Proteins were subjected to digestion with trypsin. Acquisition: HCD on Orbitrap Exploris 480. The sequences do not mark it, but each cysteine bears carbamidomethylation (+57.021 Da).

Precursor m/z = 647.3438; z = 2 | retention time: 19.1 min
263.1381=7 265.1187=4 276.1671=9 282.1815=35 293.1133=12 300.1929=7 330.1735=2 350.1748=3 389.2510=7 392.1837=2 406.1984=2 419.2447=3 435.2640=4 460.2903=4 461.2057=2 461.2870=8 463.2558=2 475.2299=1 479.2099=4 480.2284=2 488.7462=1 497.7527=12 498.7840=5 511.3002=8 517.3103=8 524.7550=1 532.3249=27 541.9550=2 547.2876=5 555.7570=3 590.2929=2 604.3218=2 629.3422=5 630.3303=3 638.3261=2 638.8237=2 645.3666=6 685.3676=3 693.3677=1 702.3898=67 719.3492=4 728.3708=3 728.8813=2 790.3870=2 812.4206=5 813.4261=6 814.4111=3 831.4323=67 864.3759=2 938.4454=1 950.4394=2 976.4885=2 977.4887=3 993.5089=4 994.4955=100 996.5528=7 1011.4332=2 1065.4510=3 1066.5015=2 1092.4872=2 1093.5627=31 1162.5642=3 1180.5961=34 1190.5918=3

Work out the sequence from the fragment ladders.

Neutral precursor mass: 1292.673 Da, from m/z 647.3438 at charge 2+.

We read the y series from the C-terminus, starting from water plus a proton (19.018):
y2 276.1671: +257.1493 = a gap that fits E + K, or R + T (order open)
y3 389.2510: +113.0839 = L/I
y4 517.3103: +128.0593 = Q
y5 645.3666: +128.0563 = Q
y6 702.3898: +57.0232 = G
y7 831.4323: +129.0425 = E
y8 994.4955: +163.0632 = Y
y9 1093.5627: +99.0672 = V
y10 1180.5961: +87.0334 = S
Between the last y ion and the whole peptide (MH+): 113.08 = L/I

b series, N-terminal end first, starting from the mass of a proton (1.007):
b? 300.1929: +299.1856 = a gap, left open
b? 463.2558: +163.0629 = Y

Result: LSVYEGQQL[gap 257.1493], incomplete where a mass is shown. Any L could be I.

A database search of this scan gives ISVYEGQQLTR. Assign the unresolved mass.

Gap 257.1493 -> TR (257.149)
The whole peptide comes to 1292.672 Da, against 1292.673 measured.

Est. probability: 99%
Assigned peaks: 994.4955 [y8], 702.3898 [y6], 831.4323 [y7], 282.1815 [b3-H2O], 1180.5961 [y10], 1093.5627 [y9], 497.7527 [y8^2], 293.1133 [int YE], 276.1671 [y2], 517.3103 [y4], 263.1381 [int VY], 300.1929 [b3], 389.2510 [y3], 645.3666 [y5], 813.4261 [y7-H2O], 547.2876 [y9^2], 265.1187 [int YE-CO], 435.2640 [a4], 814.4111 [y7-NH3], 685.3676 [y6-NH3], 976.4885 [y8-H2O], 463.2558 [b4], 392.1837 [int VYE], 488.7462 [y8-H2O^2]